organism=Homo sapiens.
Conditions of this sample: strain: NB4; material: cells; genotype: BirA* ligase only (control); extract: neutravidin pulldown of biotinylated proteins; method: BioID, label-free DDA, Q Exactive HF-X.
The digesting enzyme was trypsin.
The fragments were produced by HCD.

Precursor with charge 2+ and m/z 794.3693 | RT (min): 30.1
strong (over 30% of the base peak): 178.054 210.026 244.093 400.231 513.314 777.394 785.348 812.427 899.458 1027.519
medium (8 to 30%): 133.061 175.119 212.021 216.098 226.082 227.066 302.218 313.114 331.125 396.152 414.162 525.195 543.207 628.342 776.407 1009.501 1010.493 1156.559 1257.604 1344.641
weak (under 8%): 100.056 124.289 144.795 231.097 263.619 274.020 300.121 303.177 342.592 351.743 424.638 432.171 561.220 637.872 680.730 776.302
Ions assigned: y1 175.119, y2 303.177, y3 400.231, y4 513.314, y5 628.342, y7 812.427, y8 899.458, y9 1027.519, y10 1156.559, y11 1257.604, y12 1344.641, b2 244.093, b3 331.125, b4 432.171, b5 561.220, b7 776.302, y9-H2O 1009.501, y9-NH3 1010.493, b2-H2O 226.082, b2-NH3 227.066, b3-H2O 313.114, b4-H2O 414.162, b5-H2O 543.207, a2 216.098, internal TE 231.097, internal PSD 300.121
Peptide call: DQSTEQSPSDLPQR - secure, 99%
Modifications: none | Chemical formula: C63H102N20O28 | Mass error: +4.3 ppm | Intensity explained: 69% | Backbone bonds with an ion: 11 of 13 | Protein's organism: Homo sapiens | Neutral mass: 1586.724 Da | Order taken from the database: D1-Q2, P8-S9